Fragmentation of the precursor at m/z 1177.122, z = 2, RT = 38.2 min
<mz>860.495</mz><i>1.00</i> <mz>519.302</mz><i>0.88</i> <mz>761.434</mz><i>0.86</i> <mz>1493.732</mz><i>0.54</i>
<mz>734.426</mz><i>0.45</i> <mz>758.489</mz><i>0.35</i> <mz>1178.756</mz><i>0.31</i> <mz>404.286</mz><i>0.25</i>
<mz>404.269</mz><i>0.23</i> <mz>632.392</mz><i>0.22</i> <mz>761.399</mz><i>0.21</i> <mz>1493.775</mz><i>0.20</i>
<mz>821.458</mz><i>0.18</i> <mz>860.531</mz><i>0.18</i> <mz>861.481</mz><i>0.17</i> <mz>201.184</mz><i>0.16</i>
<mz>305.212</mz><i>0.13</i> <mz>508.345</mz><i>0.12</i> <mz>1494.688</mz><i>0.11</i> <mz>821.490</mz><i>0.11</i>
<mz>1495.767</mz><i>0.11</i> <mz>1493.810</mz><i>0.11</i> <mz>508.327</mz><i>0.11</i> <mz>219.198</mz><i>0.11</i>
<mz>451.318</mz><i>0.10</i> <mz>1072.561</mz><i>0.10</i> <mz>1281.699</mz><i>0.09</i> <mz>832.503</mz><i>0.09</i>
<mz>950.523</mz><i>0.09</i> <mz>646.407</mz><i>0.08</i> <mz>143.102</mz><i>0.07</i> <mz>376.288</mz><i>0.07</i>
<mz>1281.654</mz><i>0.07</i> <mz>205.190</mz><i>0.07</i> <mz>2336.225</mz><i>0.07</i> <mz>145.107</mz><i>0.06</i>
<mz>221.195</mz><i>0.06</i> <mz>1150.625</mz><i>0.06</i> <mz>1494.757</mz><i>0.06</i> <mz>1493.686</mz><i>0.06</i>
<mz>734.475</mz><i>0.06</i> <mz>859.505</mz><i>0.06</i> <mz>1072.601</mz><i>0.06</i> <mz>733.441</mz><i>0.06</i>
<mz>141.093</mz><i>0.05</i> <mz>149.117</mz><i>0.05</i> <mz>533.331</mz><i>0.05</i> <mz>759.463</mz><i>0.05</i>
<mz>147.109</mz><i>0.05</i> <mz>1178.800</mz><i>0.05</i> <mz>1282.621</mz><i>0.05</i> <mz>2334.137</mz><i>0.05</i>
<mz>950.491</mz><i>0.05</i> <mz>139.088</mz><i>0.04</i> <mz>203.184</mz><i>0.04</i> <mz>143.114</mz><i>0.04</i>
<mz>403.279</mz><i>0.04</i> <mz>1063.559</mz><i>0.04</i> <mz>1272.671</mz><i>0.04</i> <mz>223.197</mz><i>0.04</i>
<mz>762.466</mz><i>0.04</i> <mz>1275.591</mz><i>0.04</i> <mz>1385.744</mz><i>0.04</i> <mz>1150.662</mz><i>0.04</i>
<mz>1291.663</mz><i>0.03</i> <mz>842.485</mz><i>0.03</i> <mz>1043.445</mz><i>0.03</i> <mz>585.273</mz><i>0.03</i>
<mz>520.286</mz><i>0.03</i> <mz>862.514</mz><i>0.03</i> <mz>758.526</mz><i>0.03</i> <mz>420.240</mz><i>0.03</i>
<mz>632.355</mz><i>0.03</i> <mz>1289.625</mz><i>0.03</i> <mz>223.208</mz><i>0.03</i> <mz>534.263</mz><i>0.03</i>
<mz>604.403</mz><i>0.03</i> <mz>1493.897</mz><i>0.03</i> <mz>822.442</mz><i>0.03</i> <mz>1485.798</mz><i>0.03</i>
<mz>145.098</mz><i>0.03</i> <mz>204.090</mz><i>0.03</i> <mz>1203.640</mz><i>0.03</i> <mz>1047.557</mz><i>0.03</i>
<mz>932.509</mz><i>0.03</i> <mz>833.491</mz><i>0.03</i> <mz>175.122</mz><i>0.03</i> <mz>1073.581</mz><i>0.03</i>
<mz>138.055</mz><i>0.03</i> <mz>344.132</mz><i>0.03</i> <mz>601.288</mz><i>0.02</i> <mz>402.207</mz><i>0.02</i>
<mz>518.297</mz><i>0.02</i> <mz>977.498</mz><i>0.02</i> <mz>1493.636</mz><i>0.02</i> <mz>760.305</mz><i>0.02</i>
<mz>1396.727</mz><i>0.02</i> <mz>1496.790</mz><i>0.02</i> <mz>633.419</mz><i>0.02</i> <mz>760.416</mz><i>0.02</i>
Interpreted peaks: 451.318 y1; 508.345 y2; 734.426 y4; 821.458 y5; 950.523 y6; 1150.625 y8; 1281.654 y9; 1493.732 y11; 404.286 b1; 519.302 b2; 632.392 b3; 761.434 b4; 860.495 b5; 1072.601 b7; 1203.640 b8; 932.509 y6-H2O; 842.485 b5-H2O; 1385.744 b10-H2O; 376.288 a1; 604.403 a3; 733.441 a4; 832.503 a5; 305.212 intact tag
Proposed sequence: (itraq8)-VDIEVPDMSIESPEGK(itraq8), probability 99%
Elemental formula: C88[13C]14H169N23[15N]2O35S | Monoisotopic mass: 2352.2344 Da | Intensity explained: 52% | Bonds covered: 12 of 15 | Organism: Felis catus

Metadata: Sample source (organism): Felis catus. The sample: time: 7 days post-infection. Cleaved with trypsin. MS/MS acquired on TripleTOF 5600.